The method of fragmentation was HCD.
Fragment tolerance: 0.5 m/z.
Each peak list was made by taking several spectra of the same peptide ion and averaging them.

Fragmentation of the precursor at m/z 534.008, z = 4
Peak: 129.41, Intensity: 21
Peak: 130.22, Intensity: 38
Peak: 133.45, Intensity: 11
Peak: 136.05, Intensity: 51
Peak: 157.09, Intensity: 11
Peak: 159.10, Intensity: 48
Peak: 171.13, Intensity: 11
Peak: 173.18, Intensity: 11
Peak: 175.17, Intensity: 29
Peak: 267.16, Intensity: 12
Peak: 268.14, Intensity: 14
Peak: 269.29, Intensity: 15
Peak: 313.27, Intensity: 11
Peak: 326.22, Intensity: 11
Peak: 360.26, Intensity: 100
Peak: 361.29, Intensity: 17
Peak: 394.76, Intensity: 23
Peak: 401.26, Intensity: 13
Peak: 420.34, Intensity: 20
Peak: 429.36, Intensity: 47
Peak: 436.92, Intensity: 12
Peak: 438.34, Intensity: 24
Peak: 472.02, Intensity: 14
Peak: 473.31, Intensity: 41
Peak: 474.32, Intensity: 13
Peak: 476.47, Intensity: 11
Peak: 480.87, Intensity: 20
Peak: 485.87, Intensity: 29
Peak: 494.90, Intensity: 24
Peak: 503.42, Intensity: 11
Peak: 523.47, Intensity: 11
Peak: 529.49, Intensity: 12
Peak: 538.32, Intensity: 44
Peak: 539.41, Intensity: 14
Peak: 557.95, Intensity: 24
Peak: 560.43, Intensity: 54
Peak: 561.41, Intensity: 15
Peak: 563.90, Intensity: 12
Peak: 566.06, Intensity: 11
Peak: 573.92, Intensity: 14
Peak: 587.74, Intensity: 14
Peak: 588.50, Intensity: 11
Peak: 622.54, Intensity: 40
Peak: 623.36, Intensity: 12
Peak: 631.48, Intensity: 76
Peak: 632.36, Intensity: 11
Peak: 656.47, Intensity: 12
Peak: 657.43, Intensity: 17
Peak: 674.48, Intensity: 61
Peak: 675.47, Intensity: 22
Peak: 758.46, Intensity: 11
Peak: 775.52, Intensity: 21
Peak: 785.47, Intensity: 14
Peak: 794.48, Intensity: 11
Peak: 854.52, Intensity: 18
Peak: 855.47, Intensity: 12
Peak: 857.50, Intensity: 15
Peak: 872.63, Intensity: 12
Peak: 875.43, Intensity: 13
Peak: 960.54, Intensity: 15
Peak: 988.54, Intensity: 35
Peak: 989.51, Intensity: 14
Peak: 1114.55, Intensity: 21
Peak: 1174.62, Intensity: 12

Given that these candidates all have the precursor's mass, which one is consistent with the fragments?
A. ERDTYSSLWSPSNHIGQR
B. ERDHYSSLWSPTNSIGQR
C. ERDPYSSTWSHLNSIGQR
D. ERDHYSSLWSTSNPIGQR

B, namely ERDHYSSLWSPTNSIGQR. Counting the matched b and y ions gives 7 for A, 19 for B, 7 for C and 16 for D.

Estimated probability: 99%
Peak labels:
136.05,Y immonium
159.10,W immonium
175.17,y1
268.14,b2-H2O
360.26,y3
361.29,y3 isotope
394.76,b6^2+
401.26,b3
436.92,y8^2+
438.34,b7^2+
473.31,y4
474.32,y4 isotope
494.90,b8^2+
538.32,b4
539.41,b4 isotope
560.43,y5
561.41,y5 isotope
587.74,b9^2+
622.54,b10-H2O^2+
631.48,b10^2+
656.47,y6-H2O
657.43,y6-NH3
674.48,y6
675.47,y6 isotope
758.46,y7-NH3
775.52,y7
854.52,y8-H2O
872.63,y8
875.43,b7
960.54,a8
988.54,b8
989.51,b8 isotope
1174.62,b9